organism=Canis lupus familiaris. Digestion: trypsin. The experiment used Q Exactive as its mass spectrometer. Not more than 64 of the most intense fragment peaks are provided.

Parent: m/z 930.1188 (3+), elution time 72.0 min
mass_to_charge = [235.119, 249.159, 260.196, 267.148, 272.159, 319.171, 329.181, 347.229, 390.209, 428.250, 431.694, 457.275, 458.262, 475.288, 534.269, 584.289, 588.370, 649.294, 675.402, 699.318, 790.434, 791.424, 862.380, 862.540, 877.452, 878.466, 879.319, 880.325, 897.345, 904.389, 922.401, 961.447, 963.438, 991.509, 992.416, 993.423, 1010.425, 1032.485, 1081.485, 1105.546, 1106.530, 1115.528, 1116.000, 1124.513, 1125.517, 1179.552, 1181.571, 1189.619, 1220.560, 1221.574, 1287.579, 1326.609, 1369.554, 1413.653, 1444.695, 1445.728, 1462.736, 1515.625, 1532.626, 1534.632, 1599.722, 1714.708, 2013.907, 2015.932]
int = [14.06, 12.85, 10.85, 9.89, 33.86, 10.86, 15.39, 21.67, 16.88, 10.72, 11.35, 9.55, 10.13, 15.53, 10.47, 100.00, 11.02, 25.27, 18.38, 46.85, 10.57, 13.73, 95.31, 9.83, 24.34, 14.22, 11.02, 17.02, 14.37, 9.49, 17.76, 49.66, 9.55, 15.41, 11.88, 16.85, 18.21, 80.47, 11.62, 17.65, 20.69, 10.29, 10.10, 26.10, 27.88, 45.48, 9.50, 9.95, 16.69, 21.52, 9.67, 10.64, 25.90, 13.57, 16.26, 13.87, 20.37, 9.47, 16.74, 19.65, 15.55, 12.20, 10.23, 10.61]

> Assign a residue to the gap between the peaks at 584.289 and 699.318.
Delta = 115.029; match: aspartate (D) (residue mass 115.027).

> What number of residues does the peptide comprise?
The peptide has 26 residues.

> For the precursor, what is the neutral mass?
Computed: 2787.335 Da. Method: (m/z − 1.00728) × 3.

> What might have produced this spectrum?
TAVVGIPHGLEDWSFFAVYDGHAGSR (0.99)

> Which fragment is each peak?
int PH: 235.119
b3+: 272.159
y3+: 319.171
y4+: 390.209
b5+: 428.250
y8++: 431.694
int PHGLE: 534.269
y6+: 584.289
int PHGLED: 649.294
y7+: 699.318
y8+: 862.380
y16++: 922.401
y9+: 961.447
y10+: 1032.485
y20-NH3++: 1116.000
y20++: 1124.513
y11+: 1179.552
b12+: 1189.619
y12+: 1326.609
y13+: 1413.653
b14+: 1462.736
y14+: 1599.722
y18+: 2013.907

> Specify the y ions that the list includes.
y3, y4, y6, y7, y8, y9, y10, y11, y12, y13, y14, y16, y18 and y20.

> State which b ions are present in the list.
b3, b5, b12 and b14.

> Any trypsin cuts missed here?
Zero missed sites.